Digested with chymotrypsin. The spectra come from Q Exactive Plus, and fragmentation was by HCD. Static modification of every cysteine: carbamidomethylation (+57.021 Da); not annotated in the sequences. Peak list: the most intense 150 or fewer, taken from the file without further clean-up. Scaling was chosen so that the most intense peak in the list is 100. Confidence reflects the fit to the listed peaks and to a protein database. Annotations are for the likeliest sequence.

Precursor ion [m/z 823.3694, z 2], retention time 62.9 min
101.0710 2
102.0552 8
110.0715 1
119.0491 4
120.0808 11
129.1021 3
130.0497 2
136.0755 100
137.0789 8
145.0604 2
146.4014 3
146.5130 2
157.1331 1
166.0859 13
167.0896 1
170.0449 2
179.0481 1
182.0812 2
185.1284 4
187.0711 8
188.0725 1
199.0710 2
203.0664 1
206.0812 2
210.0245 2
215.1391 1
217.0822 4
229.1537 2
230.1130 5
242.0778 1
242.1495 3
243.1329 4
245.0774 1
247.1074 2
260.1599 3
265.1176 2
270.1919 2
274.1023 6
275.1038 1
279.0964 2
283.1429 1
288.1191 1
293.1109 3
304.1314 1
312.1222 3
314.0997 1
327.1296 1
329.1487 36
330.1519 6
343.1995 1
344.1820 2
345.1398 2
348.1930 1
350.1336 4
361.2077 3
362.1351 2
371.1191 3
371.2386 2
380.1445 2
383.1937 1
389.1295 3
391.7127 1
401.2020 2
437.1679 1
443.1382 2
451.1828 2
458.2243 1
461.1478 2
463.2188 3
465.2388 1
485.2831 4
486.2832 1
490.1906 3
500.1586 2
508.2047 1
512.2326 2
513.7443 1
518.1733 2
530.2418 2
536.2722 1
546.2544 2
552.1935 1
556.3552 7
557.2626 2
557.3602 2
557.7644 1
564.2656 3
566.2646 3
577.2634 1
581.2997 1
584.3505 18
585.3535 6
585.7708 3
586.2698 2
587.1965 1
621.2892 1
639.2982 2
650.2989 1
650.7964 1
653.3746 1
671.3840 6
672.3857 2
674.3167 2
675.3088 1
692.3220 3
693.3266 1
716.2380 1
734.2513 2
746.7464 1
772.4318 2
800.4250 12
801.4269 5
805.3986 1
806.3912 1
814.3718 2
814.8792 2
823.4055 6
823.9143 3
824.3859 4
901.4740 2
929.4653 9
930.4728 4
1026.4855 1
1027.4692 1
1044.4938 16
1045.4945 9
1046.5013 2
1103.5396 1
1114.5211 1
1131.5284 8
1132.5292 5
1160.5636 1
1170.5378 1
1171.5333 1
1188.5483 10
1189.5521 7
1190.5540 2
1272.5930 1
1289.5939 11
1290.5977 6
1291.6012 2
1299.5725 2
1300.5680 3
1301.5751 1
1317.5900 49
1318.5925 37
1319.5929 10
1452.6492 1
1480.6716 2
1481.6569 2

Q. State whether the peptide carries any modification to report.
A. No, none to report.

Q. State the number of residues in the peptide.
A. The peptide is 14 residues long.

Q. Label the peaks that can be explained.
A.
166.0859 y1 +F
329.1487 y2 +Y
270.1919 b2 +RI
371.2386 b3 +T
485.2831 b4 +N
584.3505 b5 +V
671.3840 b6 +S
800.4250 b7 +E
929.4653 b8 +E
465.2388 b8(2+)
1044.4938 b9 +D
1131.5284 b10 +S
566.2646 b10(2+)
1188.5483 b11 +G
1317.5900 b12 +E
653.3746 b6-18
391.7127 b7-18(2+)
1026.4855 b9-18
1027.4692 b9-17
513.7443 b9-18(2+)
557.2626 b10-18(2+)
1170.5378 b11-18
585.7708 b11-18(2+)
1299.5725 b12-18
1300.5680 b12-17
650.2989 b12-18(2+)
556.3552 a5
772.4318 a7
901.4740 a8
1289.5939 a12
814.3718 precursor-18(2+)
145.0604 int. SG
187.0711 int. GE
199.0710 int. SE-18
203.0664 int. DS
215.1391 int. IT
217.0822 int. SE
245.0774 int. ED
265.1176 int. EY-28
274.1023 int. SGE
275.1038 int. EY-18
293.1109 int. EY
350.1336 int. GEY
389.1295 int. EDSG
437.1679 int. SGEY
461.1478 int. SEED
102.0552 immonium E
120.0808 immonium F
136.0755 immonium Y
137.0789 immonium Y M+1
167.0896 y1 M+1
188.0725 int. GE M+1
330.1519 y2 M+1
486.2832 b4 M+1
557.3602 a5 M+1
557.7644 b10-18(2+) M+1
585.3535 b5 M+1
586.2698 b11-18(2+) M+1
650.7964 b12-18(2+) M+1
672.3857 b6 M+1
801.4269 b7 M+1
814.8792 precursor-18(2+) M+1
930.4728 b8 M+1
1045.4945 b9 M+1
1046.5013 b9 M+2
1132.5292 b10 M+1
1171.5333 b11-18 M+1
1189.5521 b11 M+1
1190.5540 b11 M+2
1290.5977 a12 M+1
1291.6012 a12 M+2
1301.5751 b12-17 M+1
1318.5925 b12 M+1
1319.5929 b12 M+2

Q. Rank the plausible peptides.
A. RITNVSEEDSGEYF, high

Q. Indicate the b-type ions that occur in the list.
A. b2, b3, b4, b5, b6, b7, b8, b9, b10, b11 and b12.

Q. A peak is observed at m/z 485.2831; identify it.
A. The signal at m/z 485.2831 is annotated b4: the first 4 residues (RITN), charge 1+.